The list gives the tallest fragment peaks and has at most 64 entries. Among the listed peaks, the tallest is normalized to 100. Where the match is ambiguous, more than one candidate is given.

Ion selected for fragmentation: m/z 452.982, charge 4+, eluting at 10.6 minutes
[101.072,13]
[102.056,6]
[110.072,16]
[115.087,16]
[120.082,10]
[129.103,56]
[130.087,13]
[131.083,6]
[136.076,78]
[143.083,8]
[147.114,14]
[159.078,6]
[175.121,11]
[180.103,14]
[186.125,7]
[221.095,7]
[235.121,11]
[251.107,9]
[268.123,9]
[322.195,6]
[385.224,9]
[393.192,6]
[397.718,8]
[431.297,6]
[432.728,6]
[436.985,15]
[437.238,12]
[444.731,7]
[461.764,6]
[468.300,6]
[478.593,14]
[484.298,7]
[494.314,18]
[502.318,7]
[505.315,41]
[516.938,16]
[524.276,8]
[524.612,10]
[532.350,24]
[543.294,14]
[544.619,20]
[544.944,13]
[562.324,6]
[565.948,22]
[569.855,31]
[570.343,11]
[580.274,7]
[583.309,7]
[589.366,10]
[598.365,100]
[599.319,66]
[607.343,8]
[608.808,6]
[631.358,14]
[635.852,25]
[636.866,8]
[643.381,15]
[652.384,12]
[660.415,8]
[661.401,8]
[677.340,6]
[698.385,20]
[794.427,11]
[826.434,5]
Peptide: LM[Oxidation]DYGKYKYEQAKR - 99%
PTMs: oxidation on M2
Elemental formula: C81H125N21O24S
Matched intensity: 28%
Backbone bonds with an ion: 11 of 13
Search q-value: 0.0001
Source protein: Translation initiation factor IF-3 (infC, A0A8S0XAJ7)
Peak identities: 101.072 is Q immonium; 102.056 is E immonium; 136.076 is Y immonium; 175.121 is y(1); 397.718 is y(6)++; 436.985 is parent-CH4SO++++; 437.238 is parent-CH4SO++++ isotope; 461.764 is y(7)++; 478.593 is y(11)+++; 502.318 is y(4); 516.938 is y(12)+++; 543.294 is y(8)++; 565.948 is y(13)+++; 607.343 is y(9)++; 631.358 is y(5); 635.852 is y(10)++; 794.427 is y(6)
Likely interfering peptide: RIDVDVQTGKVK/3 at m/z 453.27, with 147.114 is y(1); 385.224 is b(3); 532.350 is y(5); 599.319 is b(5); 660.415 is y(6)

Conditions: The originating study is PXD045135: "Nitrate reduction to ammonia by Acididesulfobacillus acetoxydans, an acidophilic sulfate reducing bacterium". Source species: Acididesulfobacillus acetoxydans. Sample conditions: strain: DSM 29876; material: cells; medium: anoxic basal medium with glycerol and yeast extract; time: mid-exponential phase; treatment: sulfate as electron acceptor (20 mM sulfate). Enzyme: trypsin. Instrument: Orbitrap Exploris 480; fragmentation: HCD.